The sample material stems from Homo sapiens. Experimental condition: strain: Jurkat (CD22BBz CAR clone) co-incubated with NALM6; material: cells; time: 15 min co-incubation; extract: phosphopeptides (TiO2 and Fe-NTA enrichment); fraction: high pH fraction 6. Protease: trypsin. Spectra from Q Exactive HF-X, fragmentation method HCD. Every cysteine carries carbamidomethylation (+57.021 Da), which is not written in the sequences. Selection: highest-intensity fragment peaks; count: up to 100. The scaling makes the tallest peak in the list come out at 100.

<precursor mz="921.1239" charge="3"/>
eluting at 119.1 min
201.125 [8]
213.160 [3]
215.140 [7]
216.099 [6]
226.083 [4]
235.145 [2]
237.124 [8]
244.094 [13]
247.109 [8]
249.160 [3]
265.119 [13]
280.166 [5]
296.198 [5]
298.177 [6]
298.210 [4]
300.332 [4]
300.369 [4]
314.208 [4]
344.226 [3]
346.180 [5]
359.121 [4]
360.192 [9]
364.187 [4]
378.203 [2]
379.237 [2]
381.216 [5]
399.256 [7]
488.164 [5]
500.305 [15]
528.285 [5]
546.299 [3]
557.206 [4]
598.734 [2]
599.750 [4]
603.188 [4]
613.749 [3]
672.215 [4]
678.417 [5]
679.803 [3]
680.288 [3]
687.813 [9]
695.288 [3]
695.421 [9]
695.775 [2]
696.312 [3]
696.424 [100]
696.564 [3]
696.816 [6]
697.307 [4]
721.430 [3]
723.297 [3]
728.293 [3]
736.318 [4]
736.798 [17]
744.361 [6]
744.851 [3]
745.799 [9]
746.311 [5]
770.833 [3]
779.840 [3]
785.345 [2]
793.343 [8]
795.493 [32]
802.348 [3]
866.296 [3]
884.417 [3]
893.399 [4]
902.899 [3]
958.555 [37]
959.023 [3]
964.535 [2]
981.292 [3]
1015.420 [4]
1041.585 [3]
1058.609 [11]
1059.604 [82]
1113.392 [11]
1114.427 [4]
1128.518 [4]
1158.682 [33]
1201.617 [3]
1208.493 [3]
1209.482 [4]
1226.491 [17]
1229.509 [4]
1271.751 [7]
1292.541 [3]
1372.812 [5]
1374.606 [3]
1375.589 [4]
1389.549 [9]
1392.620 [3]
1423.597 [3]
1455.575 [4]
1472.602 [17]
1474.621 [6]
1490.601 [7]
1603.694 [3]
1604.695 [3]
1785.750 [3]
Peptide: NEDEDS[+79.9663]PNK[+4.0251]LYTLVTYVPVTTFK[+4.0251] (99%)
PTMs: phosphorylation on S6, a SILAC label on K9 and a SILAC label on K23 | Molecular formula: C121H178[2H]8N27O44P | Theoretical neutral mass: 2760.3387 Da | Mass error: +4.1 ppm | Share of listed intensity explained: 78% | Backbone bonds with an ion: 17 of 22 | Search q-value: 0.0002 | Protein: Large ribosomal subunit protein eL31 (RPL31, P62899) | Residues: 93-115 | Observed mass: 2760.350 Da
Fragment matches: 201.125: int VT; 213.160: int LV; 215.140: int TL; 216.099: a2; 226.083: b2-18; 237.124: int YT-28; 244.094: b2; 247.109: int YT-18; 265.119: int YT; 280.166: int PVT-18; 296.198: int VPV; 298.177: int PVT; 298.210: y2; 314.208: int TLV; 344.226: int PNK[+4.0251]; 346.180: int VTY-18; 359.121: b3; 360.192: int YVP; 364.187: int VTY; 378.203: int LYT; 399.256: y3; 488.164: b4; 500.305: y4; 557.206: b9(2+); 603.188: b5; 613.749: b10(2+); 672.215: b6-98; 678.417: y6-18; 695.288: b11(2+); 696.424: y6; 696.816: b12-98(2+); 736.798: b12-18(2+); 745.799: b12(2+); 793.343: b13-18(2+); 795.493: y7; 802.348: b13(2+); 893.399: b15-18(2+); 958.555: y8; 981.292: b8; 1015.420: b9-98; 1041.585: y9-18; 1059.604: y9; 1113.392: b9; 1128.518: b10-98; 1158.682: y10; 1208.493: b10-18; 1209.482: b10-17; 1226.491: b10; 1271.751: y11; 1372.812: y12; 1389.549: b11; 1392.620: b12-98; 1472.602: b12-18; 1490.601: b12; 1603.694: b13; 1604.695: b13 M+1